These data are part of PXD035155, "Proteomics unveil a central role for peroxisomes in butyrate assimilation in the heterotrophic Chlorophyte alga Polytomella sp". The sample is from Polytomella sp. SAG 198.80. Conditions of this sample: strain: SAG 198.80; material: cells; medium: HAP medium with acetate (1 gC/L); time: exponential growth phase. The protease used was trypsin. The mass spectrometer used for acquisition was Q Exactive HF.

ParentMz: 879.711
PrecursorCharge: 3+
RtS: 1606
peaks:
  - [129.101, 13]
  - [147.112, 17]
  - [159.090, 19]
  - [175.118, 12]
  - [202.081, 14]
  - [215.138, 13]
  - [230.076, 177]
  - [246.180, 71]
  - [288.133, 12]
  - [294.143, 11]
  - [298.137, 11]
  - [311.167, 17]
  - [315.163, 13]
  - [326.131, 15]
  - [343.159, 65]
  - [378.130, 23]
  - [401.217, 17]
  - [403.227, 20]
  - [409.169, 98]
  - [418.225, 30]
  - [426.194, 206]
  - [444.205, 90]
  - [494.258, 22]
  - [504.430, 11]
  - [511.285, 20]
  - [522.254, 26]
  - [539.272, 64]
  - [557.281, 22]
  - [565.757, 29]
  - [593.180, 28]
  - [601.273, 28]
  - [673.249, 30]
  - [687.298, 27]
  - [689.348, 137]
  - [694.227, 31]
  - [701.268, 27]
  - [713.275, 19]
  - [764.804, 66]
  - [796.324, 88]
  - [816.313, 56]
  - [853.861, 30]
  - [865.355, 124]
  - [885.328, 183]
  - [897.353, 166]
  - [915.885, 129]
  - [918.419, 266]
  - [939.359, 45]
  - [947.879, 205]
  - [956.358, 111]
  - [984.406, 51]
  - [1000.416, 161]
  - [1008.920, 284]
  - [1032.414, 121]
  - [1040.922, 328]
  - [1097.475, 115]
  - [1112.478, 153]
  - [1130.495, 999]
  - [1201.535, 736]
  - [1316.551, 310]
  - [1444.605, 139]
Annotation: y1 +K (147.112); y2 +V (246.180); y4 +GD (418.225); y6 +RD (689.348); y8 +ND (918.419); y10 +PD (1130.495); y10++ (565.757); y11 +A (1201.535); y11++ (601.273); y12 +D (1316.551); y13 +Q (1444.605); y14++ +M[+15.9949] (796.324); y16++ +SD (897.353); y17++ +T (947.879); y18++ +W (1040.922); y19++ +L (1097.475); b2 +DN (230.076); b3 +L (343.159); b4 +T (444.205); b5 +L (557.281); y1-H2O (129.101); y10-H2O (1112.478); y16-CH4SO++ (865.355); y17-CH4SO++ (915.885); y17-NH3++ (939.359); y18-CH4SO++ (1008.920); y18-NH3++ (1032.414); b3-NH3 (326.131); b4-H2O (426.194); b5-H2O (539.272); a2 (202.081); a3 (315.163); internal-LT (215.138); internal-WT (288.133); internal-TLW (401.217); internal-PDNDRD (713.275); Imm-W (159.090)
ID: DNLTLWTSDM[+15.9949]QDAPDNDRDGDVK
Estimated confidence: 99%
Mods: oxidation on M10 | Formula: C107H165N31O45S | Monoisotopic mass: 2636.1297 Da | Share of listed intensity explained: 83% | Backbone bonds with an ion: 16 of 22 | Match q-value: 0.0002 | From protein: 14-3-3 domain-containing protein (PPAR00522_LOCUS3004, A0A7S0YEX3) | Measured neutral mass: 2636.111 Da | Residues whose order the peaks leave open: D1-N2, S8-D9, P14-D15, N16-D17, R18-D19, G20-D21